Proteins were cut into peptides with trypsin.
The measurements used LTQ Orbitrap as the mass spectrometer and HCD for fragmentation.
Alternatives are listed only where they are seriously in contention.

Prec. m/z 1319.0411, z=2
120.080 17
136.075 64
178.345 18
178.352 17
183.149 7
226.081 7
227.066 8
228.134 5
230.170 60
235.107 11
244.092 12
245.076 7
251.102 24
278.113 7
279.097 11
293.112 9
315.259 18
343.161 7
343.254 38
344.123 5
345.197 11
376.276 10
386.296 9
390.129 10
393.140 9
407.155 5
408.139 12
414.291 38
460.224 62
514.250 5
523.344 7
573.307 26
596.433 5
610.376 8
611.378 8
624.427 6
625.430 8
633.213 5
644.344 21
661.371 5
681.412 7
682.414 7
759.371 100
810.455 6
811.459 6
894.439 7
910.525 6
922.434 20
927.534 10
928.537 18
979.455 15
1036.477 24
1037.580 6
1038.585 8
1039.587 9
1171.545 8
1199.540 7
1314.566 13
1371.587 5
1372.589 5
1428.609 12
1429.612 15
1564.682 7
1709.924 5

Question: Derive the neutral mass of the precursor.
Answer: By the relation M = (m/z − 1.00728) × 2, M is 2636.068 Da.

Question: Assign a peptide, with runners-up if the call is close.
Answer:
1. [+229.1629]-DDLADYGGYDGGYVQDYEDFM: high

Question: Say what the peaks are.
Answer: 120.080 = F immonium, 136.075 = Y immonium, 227.066 = ED-H2O internal, 228.134 = VQ internal, 230.170 = cleaved tag, 244.092 = QD internal, 245.076 = ED internal, 251.102 = DY-CO internal, 278.113 = YGG internal, 279.097 = DY internal, 293.112 = YE internal, 343.161 = VQD internal, 345.197 = b1+, 390.129 = DYE-H2O internal, 393.140 = DYGG internal, 407.155 = QDY internal, 408.139 = DYE internal, 460.224 = b2+, 573.307 = b3+, 644.344 = b4+, 759.371 = b5+, 894.439 = a6+, 922.434 = b6+, 979.455 = b7+, 1036.477 = b8+, 1171.545 = a9+, 1199.540 = b9+, 1314.566 = b10+, 1371.587 = b11+, 1372.589 = b11+ isotope, 1428.609 = b12+, 1429.612 = b12+ isotope

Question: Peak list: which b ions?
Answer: b1, b2, b3, b4, b5, b6, b7, b8, b9, b10, b11 and b12.

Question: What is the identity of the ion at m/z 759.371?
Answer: mz=759.371; ion=b5+; description=the first 5 residues (DDLAD), charge 1+

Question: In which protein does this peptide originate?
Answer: Eukaryotic translation initiation factor 3 subunit J (EIF3J, O75822, Homo sapiens), residues 238 to 258.

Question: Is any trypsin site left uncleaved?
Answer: None.